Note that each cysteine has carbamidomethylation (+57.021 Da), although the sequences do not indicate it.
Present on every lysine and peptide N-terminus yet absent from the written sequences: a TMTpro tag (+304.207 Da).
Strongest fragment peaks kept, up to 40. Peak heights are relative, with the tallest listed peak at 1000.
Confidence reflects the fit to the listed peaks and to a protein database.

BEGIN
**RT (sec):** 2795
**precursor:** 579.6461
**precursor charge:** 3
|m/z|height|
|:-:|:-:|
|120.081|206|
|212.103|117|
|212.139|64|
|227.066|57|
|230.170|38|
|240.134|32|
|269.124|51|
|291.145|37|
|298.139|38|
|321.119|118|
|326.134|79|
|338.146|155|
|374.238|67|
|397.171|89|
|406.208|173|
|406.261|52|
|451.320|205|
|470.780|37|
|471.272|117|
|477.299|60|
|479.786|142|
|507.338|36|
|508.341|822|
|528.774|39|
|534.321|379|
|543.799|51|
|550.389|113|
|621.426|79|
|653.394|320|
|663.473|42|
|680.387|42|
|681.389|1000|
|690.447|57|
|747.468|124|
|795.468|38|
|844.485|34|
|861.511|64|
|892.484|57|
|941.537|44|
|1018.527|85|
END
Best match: TAGFPNGS(+79.97)LGK [near certain, 99%]
Chemical formula: C62[13C]14H124N15[15N]4O24P
Calculated monoisotopic mass: 1735.9155 Da
Cleavages seen: 8 of 10
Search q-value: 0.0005
Protein match: G-protein coupled receptor family C group 5 member B (GPRC5B, Q9NZH0)
Protein positions: 347-357
Peak assignments:
imm(F): 120.081
int PN: 212.103
int PNG: 269.124
y5-98^2+: 374.238
b1: 406.261
y1: 451.320
b2: 477.299
y7-98^2+: 479.786
y2: 508.341
y7^2+: 528.774
b3: 534.321
y3: 621.426
a4: 653.394
b4: 681.389
y4-98: 690.447
y5-98: 747.468
y6-98: 861.511
b6: 892.484
b8-98: 1018.527

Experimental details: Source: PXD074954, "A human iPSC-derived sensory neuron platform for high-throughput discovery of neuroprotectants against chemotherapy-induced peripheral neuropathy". Source species: Homo sapiens. Sample conditions: run type: fraction series; extract: Fe-NTA phosphopeptide enrichment; fraction: 19. The proteins were cleaved with trypsin. The instrument was Orbitrap Ascend, and the fragmentation method was HCD.